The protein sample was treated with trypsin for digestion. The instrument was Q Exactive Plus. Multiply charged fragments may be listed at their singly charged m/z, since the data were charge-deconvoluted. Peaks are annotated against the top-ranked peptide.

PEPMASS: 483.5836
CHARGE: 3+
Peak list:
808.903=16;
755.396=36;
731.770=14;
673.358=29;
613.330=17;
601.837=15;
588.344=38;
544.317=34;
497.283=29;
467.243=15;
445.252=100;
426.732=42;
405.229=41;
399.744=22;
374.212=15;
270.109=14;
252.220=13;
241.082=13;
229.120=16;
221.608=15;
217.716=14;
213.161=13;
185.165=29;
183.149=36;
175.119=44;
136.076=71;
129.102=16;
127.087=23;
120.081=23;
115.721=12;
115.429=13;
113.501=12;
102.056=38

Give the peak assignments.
{"y1 +R": 175.119, "y3 +AQ": 374.212, "y4 +A": 445.252, "y5 +V": 544.317, "y6 +E": 673.358, "b2 +LV": 213.161, "b6": 613.330, "a2": 185.165, "internal VE": 229.120, "imm. E": 102.056, "imm. Y": 136.076}

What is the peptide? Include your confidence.
LVGDVEYEVAAQR
Estimated confidence: 0.99
Alternatives: none

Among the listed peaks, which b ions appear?
b2 and b6.

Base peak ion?
m/z 445.252 is y4: the last 4 residues (AAQR), charge 1+.